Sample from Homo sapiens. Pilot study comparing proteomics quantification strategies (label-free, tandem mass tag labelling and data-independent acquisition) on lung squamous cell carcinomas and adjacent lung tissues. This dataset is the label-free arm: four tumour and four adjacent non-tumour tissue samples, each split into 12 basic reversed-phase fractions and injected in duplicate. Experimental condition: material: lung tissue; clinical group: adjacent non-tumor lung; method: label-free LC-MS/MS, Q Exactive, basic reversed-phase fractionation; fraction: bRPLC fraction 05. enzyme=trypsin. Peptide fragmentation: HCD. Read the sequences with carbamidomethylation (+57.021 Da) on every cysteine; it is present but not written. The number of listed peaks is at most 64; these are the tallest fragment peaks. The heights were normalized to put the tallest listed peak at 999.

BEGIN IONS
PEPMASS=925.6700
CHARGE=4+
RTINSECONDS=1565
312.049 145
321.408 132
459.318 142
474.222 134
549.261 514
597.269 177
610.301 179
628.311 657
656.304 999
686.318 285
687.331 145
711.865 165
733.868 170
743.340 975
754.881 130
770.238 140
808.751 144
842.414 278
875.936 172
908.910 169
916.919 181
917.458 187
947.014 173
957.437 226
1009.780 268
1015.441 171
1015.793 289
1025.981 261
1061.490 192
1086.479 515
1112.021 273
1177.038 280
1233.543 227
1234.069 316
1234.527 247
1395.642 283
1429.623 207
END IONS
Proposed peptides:
* FLEEHPGGEEVLREQAGGDATENFEDVGHSTDAR via the M+1 peak, 0.85
* something unlisted, 0.15
Modified residues: none; Elemental formula: C155H232N46O60; Theoretical neutral mass: 3697.6517 Da; Bond coverage: 12 of 33; From protein: Cytochrome b5 (CYB5A, P00167); Position in protein: 40-73; Species: Homo sapiens; Residues whose order the peaks leave open: F1-H5, P6-Q15, A16-D19, E22-N23, S30-R34
Ion assignments: 549.261 y5; 628.311 a5; 656.304 b5; 686.318 y6; 743.340 y7; 842.414 y8; 875.936 b15 2+; 957.437 y9; 1025.981 b19 2+; 1061.490 b20 2+; 1086.479 y10; 1112.021 b21 2+; 1233.543 y11